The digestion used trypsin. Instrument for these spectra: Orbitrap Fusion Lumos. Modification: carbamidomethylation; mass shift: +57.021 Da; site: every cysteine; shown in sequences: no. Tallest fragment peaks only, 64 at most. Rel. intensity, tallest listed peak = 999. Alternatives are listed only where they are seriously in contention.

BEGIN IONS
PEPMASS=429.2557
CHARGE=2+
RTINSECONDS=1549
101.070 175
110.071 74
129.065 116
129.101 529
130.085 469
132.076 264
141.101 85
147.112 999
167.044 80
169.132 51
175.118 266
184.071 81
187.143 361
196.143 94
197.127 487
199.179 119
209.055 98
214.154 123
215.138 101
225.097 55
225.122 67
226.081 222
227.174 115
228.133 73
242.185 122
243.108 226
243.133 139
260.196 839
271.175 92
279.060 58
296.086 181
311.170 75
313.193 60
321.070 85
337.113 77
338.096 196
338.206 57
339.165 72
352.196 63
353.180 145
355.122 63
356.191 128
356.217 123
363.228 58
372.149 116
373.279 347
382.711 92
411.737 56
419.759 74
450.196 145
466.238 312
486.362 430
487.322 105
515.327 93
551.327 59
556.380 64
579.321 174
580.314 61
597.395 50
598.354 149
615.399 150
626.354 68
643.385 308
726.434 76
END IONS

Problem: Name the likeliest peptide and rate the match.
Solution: NQEIILK
Posterior probability: 0.95

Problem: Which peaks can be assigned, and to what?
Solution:
101.070: imm Q
129.101: y1-H2O
130.085: y1-NH3
147.112: y1
225.097: b2-H2O
226.081: b2-NH3
242.185: y2-H2O
243.108: b2
260.196: y2
338.206: internal EII-H2O
355.122: b3-NH3
356.217: internal EII
363.228: y6-H2O^2
372.149: b3
373.279: y3
486.362: y4
597.395: y5-H2O
615.399: y5
726.434: y6-NH3